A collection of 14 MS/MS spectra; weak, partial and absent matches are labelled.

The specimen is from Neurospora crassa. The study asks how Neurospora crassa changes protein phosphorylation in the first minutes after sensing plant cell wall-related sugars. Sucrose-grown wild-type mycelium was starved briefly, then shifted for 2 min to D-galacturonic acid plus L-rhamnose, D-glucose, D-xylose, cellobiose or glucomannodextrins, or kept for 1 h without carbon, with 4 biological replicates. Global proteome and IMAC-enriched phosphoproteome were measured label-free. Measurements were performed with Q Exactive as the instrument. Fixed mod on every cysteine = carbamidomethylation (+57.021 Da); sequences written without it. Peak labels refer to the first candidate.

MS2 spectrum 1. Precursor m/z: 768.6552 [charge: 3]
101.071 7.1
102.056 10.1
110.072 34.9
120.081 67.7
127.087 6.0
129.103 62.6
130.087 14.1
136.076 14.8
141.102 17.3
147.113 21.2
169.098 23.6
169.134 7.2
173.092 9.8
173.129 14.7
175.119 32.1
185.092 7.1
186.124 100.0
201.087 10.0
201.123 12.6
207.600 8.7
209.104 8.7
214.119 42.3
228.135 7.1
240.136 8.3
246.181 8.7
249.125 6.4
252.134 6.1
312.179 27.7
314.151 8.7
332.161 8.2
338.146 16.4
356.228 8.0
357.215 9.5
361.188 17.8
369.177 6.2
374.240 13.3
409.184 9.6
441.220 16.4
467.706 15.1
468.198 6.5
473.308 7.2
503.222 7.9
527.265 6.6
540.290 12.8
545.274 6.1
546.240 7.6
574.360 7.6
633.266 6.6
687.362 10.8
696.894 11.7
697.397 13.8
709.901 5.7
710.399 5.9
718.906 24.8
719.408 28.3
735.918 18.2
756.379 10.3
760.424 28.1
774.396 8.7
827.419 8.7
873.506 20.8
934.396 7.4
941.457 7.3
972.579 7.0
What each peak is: none made
Shortlist: unidentified

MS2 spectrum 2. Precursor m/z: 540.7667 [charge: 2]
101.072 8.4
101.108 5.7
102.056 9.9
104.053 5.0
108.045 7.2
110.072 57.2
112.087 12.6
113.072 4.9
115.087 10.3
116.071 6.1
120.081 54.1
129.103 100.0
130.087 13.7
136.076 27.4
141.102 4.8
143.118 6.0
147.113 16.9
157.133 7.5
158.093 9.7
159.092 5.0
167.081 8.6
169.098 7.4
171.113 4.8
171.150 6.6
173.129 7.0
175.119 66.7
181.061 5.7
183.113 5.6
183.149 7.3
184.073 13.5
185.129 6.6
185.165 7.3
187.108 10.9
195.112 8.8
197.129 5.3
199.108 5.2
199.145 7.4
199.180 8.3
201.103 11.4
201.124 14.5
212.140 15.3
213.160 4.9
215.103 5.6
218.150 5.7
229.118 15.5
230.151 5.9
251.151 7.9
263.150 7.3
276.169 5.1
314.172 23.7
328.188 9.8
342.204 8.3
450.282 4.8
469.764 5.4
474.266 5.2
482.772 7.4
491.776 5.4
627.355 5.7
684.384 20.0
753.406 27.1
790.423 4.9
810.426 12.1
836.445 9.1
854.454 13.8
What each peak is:
y1	175.119
y3	450.282
y5	684.384
b2	230.151
y1-NH3	158.093
y6-H3PO4	753.406
y7-H3PO4	854.454
b2-H2O	212.140
a1	101.108
prec-H3PO4++	491.776
imm R-NH3	112.087
imm F	120.081
Shortlist:
1. KTS(+79.97)SFFKR, good, 95%

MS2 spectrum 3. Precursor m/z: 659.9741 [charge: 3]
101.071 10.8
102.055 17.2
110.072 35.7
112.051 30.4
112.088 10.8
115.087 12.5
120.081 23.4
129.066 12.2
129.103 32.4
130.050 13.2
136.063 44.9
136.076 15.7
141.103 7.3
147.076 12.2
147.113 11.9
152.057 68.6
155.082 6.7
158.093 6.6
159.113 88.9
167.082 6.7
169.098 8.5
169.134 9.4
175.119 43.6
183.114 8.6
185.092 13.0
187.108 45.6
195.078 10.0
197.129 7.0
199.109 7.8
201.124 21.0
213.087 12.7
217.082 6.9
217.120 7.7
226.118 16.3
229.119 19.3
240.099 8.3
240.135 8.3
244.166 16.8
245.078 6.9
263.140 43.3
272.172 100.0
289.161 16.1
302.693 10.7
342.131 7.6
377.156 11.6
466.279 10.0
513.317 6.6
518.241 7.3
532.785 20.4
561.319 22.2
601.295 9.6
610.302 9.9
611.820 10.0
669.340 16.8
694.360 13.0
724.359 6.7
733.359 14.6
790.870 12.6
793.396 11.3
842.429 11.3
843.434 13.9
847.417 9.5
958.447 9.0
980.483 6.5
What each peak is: none made
Shortlist: not identified

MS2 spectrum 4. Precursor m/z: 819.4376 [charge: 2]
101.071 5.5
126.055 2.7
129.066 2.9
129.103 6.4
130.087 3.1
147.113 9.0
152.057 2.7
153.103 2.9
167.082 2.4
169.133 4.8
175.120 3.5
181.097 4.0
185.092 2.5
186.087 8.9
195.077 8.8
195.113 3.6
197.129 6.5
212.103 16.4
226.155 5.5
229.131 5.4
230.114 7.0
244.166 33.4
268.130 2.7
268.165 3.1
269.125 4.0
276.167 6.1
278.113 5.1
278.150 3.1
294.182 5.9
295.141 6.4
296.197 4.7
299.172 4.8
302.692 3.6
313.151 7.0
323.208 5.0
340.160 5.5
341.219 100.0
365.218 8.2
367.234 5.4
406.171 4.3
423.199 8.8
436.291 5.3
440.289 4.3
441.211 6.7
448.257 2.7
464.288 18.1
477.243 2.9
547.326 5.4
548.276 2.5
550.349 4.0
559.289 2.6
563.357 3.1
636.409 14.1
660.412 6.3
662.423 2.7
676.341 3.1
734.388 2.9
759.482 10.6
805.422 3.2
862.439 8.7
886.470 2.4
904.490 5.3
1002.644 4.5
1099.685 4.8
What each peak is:
y1	147.113
y2	244.166
y3	341.219
y4	440.289
y6	636.409
y10	1002.644
y11	1099.685
y11++	550.349
b2	129.066
b3	230.114
y1-H2O	129.103
y1-NH3	130.087
y2-H2O	226.155
y3-H2O	323.208
b3-H2O	212.103
b4-H2O	340.160
b5-H3PO4	441.211
b8-H3PO4	734.388
b9-H3PO4	805.422
b10-H3PO4	904.490
a2	101.071
PV-CO internal	169.133
PP internal	195.113
PV internal	197.129
PVA internal	268.165
PPV internal	294.182
VPV internal	296.197
PPVA internal	365.218
PVAV internal	367.234
PPVAV internal	464.288
PVAVPV internal	563.357
Shortlist:
1. AGTQT(+79.97)PPVAVPVVPPK, firm, 98%

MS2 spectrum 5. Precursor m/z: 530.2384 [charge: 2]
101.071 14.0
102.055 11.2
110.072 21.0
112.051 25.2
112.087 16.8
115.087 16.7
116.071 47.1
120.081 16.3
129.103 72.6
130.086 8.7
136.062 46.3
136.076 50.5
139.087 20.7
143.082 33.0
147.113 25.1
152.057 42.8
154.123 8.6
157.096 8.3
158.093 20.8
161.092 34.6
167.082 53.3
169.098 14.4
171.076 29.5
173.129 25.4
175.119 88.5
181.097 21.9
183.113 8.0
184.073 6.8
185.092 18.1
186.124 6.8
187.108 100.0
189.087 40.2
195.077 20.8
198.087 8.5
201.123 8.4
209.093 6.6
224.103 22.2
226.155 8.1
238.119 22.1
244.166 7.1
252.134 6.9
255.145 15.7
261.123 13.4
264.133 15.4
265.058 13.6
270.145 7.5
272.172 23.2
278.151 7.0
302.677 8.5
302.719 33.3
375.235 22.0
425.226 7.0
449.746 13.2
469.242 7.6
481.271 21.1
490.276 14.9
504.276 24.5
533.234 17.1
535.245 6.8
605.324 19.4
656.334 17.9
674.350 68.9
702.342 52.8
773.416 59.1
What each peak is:
y1	175.119
y3	375.235
y4	504.276
y5	605.324
b2	189.087
y1-NH3	158.093
y6-H3PO4	674.350
y7-H3PO4	773.416
b2-H2O	171.076
b3-H2O	270.145
a2	161.092
imm E	102.055
imm R-NH3	112.087
Shortlist:
1. STVS(+79.97)TESLR, firm, 98%

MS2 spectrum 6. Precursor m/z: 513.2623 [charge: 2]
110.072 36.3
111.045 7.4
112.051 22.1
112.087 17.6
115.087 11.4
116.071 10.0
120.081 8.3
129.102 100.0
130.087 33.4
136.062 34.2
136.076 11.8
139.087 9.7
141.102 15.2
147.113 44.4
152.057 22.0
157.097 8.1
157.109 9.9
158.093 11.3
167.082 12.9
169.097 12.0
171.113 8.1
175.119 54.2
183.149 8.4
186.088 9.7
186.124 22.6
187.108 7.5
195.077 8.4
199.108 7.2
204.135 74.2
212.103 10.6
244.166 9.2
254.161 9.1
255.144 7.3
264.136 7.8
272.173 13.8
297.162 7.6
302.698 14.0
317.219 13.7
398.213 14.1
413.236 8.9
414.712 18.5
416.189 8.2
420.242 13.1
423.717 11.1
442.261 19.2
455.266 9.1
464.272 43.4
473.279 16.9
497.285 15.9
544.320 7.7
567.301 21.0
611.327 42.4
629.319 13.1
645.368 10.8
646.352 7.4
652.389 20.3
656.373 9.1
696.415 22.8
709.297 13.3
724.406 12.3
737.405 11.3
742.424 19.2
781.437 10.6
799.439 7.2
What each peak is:
y1	147.113
y2	204.135
y3	317.219
b6	709.297
y1-H2O	129.102
y1-NH3	130.087
y2-H2O	186.124
y2-NH3	187.108
b4-H3PO4	398.213
b5-H3PO4	497.285
b6-H3PO4	611.327
b7-H3PO4	724.406
b8-H3PO4	781.437
prec-H3PO4++	464.272
imm R-NH3	112.087
Shortlist:
1. RATS(+79.97)VNLGK, tentative, 60%
2. RAT(+79.97)SVNLGK, speculative, 35%

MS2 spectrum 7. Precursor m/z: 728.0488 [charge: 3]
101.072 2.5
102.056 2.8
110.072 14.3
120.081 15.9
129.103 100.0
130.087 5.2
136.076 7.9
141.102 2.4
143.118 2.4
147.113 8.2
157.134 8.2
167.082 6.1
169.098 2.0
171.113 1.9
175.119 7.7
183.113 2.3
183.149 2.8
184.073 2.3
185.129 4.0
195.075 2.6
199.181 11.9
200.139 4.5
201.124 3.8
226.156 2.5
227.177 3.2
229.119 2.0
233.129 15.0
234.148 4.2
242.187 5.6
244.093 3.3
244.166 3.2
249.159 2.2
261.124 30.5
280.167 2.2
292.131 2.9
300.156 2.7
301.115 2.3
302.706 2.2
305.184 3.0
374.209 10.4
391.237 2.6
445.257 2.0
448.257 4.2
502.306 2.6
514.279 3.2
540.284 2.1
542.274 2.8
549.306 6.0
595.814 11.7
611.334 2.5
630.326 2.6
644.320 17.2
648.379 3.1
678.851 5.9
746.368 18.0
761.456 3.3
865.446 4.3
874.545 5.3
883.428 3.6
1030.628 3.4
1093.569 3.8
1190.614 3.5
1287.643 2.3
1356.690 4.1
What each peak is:
y1	147.113
y2	234.148
y3	305.184
y7	746.368
y8	883.428
y10	1093.569
y11	1190.614
y11++	595.814
b2	227.177
y1-H2O	129.103
y1-NH3	130.087
y12-H3PO4++	630.326
y13-H3PO4	1356.690
y13-H3PO4++	678.851
a2	199.181
PYL internal	374.209
PPLH internal	445.257
LKPY internal	502.306
imm Q	101.072
imm E	102.056
imm H	110.072
imm Y	136.076
Shortlist:
1. LLKPYLPS(+79.97)PPLHPSEQASK, firm, 99%

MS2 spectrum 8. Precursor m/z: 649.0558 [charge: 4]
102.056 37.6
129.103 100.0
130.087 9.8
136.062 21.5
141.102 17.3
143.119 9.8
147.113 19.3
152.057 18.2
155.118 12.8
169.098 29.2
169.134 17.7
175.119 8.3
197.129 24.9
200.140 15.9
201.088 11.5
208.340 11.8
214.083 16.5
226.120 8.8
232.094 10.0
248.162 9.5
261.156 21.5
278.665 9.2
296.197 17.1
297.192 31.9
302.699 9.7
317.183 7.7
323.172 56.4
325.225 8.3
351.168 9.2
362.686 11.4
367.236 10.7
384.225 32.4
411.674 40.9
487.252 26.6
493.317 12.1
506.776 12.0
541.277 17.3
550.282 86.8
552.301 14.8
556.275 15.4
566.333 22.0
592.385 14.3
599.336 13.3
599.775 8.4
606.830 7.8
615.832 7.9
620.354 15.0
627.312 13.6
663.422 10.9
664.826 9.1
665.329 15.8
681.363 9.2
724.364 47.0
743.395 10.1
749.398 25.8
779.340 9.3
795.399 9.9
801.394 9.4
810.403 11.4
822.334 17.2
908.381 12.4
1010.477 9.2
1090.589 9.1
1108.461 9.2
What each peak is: none made
Shortlist: not identified

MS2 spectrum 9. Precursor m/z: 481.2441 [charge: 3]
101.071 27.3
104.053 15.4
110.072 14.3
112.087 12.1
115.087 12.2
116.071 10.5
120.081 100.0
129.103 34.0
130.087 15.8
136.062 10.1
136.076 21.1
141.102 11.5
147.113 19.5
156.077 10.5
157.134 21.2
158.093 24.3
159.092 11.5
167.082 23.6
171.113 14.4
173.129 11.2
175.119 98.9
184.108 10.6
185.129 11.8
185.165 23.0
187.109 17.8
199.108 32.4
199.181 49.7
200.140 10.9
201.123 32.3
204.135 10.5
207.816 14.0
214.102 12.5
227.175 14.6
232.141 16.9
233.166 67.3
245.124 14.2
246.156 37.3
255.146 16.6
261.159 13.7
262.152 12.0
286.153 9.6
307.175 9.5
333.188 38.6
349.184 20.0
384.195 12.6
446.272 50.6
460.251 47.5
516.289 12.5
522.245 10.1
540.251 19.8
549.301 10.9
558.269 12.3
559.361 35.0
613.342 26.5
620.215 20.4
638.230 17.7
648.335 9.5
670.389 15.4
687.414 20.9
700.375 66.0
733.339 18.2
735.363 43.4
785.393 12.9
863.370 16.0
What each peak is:
y1	175.119
y2	262.152
y3	333.188
y4	446.272
y5	559.361
y6	687.414
y1-NH3	158.093
y2-NH3	245.124
y6-NH3	670.389
b4-H3PO4	384.195
b6-H3PO4	558.269
b6-H2O	638.230
b8-H3PO4	785.393
imm Q	101.071
imm R-NH3	112.087
Shortlist:
1. RS(+79.97)SASSVQILASR, tentative, 40%
2. RSS(+79.97)ASSVQILASR, tentative, 40%
3. RSSAS(+79.97)SVQILASR, speculative, 15%

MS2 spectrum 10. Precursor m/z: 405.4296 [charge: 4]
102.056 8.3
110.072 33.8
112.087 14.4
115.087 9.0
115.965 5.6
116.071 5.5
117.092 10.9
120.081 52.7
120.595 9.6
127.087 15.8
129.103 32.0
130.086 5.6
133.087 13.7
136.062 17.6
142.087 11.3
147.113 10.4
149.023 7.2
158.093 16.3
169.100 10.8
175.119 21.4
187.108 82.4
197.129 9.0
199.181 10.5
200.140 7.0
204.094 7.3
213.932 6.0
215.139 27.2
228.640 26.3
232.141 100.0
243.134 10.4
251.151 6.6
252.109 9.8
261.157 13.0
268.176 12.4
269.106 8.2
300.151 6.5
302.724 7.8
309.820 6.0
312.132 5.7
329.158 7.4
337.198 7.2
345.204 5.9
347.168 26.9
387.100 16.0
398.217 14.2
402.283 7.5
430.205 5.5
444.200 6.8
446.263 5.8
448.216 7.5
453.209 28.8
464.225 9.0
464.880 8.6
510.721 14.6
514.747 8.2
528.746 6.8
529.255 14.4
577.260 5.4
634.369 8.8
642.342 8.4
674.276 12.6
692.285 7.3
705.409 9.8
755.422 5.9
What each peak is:
y1	175.119
y2	232.141
y3	347.168
y4	448.216
y5	577.260
y6	692.285
y8++	453.209
y9++	510.721
y1-NH3	158.093
y3-H2O	329.158
y4-H2O	430.205
y6-H2O	674.276
y8-H2O++	444.200
b2-NH3	268.176
b4-H3PO4++	251.151
imm E	102.056
imm R-NH3	112.087
imm F	120.081
Shortlist:
1. KRS(+79.97)FDGRDETDGR, firm, 99%

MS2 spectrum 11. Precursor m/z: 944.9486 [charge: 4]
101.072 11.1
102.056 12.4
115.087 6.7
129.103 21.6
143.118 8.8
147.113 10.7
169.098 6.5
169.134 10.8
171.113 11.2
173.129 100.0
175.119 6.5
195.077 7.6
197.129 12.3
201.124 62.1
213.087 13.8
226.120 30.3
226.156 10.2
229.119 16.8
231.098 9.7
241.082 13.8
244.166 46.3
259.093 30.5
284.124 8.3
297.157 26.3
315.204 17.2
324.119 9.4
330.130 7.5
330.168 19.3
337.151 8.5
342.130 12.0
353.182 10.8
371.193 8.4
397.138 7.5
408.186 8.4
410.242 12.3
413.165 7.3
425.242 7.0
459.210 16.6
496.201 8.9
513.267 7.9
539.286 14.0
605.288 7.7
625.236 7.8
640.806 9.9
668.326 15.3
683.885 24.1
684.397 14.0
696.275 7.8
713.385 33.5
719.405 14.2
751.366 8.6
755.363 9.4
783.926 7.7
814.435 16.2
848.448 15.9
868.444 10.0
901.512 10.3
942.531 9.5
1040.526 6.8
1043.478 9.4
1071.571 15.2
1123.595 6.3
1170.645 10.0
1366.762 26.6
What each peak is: none made
Shortlist: not identified

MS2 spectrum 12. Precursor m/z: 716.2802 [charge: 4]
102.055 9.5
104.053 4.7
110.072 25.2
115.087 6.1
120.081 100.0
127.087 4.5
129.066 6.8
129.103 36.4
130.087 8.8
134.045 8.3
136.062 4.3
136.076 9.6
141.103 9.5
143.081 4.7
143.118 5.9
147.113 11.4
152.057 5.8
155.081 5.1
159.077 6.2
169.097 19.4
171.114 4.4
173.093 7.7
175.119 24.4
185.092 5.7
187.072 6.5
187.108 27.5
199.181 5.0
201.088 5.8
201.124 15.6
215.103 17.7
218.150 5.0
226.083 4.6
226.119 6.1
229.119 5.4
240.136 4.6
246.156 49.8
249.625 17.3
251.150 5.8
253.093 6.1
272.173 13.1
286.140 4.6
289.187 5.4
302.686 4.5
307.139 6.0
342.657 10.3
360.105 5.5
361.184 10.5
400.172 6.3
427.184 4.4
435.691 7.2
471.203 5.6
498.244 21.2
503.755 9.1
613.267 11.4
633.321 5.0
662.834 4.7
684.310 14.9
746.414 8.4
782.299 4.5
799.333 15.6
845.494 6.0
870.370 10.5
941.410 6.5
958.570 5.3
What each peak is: none made
Shortlist: unassigned

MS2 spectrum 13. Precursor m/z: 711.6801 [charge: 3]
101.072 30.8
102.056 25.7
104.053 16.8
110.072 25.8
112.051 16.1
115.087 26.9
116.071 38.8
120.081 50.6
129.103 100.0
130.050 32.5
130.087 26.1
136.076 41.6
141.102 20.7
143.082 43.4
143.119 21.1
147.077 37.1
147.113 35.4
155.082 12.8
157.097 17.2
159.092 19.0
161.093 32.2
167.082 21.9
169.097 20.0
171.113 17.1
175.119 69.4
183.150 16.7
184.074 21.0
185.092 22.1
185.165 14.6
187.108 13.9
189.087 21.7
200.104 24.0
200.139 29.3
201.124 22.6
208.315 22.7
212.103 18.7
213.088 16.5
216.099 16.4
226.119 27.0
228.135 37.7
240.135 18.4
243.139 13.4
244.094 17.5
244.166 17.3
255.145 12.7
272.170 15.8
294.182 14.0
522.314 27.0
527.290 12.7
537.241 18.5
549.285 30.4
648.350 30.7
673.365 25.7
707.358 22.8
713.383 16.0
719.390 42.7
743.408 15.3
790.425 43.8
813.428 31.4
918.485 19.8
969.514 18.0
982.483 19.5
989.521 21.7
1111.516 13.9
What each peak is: none made
Shortlist: no reliable match

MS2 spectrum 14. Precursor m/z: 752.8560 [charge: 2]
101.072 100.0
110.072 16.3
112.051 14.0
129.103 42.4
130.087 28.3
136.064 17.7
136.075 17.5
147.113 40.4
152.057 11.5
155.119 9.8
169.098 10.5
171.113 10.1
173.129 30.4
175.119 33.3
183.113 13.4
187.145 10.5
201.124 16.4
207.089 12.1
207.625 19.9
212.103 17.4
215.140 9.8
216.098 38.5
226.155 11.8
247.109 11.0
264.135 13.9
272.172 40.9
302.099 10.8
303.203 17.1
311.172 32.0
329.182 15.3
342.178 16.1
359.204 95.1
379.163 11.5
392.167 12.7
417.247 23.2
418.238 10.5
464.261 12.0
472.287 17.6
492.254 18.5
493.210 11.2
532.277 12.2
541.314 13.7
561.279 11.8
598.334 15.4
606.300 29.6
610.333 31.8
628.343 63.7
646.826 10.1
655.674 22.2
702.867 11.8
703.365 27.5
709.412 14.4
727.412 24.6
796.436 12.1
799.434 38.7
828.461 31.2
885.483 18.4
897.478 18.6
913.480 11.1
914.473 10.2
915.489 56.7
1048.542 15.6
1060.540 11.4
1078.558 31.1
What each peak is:
y1	175.119
y3	359.204
y4	472.287
b2	201.124
b3	329.182
y3-NH3	342.178
y5-H3PO4	541.314
y6-H3PO4	628.343
y7-H3PO4	727.412
y8-H3PO4	828.461
y9-H3PO4	915.489
y10-H3PO4	1078.558
b2-H2O	183.113
b3-H2O	311.172
b10-H3PO4	1048.542
a2	173.129
SQY internal	379.163
imm Q	101.072
imm Y	136.075
Shortlist:
1. LSQYSTVSS(+79.97)IPSR, good, 85%
2. LSQYSTVS(+79.97)SIPSR, speculative, 15%